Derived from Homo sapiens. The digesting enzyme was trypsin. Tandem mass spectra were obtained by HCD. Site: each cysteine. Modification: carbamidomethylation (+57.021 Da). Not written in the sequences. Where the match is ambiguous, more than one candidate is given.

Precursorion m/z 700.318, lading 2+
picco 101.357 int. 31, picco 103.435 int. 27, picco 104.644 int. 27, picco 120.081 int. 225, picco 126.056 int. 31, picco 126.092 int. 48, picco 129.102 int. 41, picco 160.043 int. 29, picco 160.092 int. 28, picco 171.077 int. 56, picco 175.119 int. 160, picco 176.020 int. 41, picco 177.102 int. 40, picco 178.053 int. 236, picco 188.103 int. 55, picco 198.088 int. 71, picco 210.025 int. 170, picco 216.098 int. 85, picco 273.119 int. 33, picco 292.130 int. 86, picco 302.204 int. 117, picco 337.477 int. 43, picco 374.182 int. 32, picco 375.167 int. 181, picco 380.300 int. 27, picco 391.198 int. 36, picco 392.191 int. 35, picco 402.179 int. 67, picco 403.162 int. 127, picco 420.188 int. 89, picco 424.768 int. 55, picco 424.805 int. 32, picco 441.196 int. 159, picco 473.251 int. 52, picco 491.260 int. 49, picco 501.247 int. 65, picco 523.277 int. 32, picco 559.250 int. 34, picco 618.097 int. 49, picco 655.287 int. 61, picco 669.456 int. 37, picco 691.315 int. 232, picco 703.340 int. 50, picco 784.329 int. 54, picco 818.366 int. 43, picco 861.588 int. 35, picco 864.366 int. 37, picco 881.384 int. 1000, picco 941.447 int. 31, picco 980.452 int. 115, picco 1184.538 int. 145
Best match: QSGFVPESMFDR
Confidence: near certain, 99%
Elemental formula: C61H90N16O20S; Calculated mass: 1398.6238 Da; Explained intensity: 62%; Backbone bonds with an ion: 7 of 11; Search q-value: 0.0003; Protein match: Chromodomain-helicase-DNA-binding protein 7 (CHD7, Q9P2D1); Protein positions: 2691-2702; Species: Homo sapiens; Neutral mass: 1398.621 Da; Order not fixed by the main ion series: Q1-S2, S8-D11
Peaks accounted for: 120.081 [immonium F], 175.119 [y1+], 188.103 [a2+], 198.088 [b2-H2O+], 216.098 [b2+], 273.119 [b3+], 292.130 [int(SGF)], 391.198 [int(SGFV)], 392.191 [a4+], 402.179 [b4-H2O+], 403.162 [b4-NH3+], 420.188 [b4+], 441.196 [y7++], 501.247 [b5-H2O+], 655.287 [y5+], 691.315 [precursor-H2O++], 784.329 [y6+], 881.384 [y7+], 980.452 [y8+], 1184.538 [y10+]